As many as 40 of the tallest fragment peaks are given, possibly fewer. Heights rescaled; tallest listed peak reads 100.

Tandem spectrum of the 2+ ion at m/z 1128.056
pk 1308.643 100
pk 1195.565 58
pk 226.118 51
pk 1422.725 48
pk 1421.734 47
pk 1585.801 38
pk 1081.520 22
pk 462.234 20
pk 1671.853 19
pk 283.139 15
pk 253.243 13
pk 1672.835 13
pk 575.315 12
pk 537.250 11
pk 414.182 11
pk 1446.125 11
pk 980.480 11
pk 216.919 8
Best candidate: AVMGPQSYLLNTFEELWEK [confident]
Molecular formula: C104H155N23O31S
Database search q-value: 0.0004
Measured neutral mass: 2254.097 Da
Order not shown by the fragments: A1-Q6, S7-Y8, W17-K19
What each peak is:
PQ internal 226.118
GPQ internal 283.139
MGPQ internal 414.182
y_3 462.234
y_4 575.315
y_7 980.480
y_8 1081.520
y_9 1195.565
y_10 1308.643
y_11 1421.734
b_13 1422.725
y_13 1671.853

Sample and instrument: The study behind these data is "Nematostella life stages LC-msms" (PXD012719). Sampled organism(s): Nematostella vectensis. Cleaved with trypsin. Instrument: Q Exactive. Where isotope peaks gave a fragment's charge, it was converted to its singly charged m/z.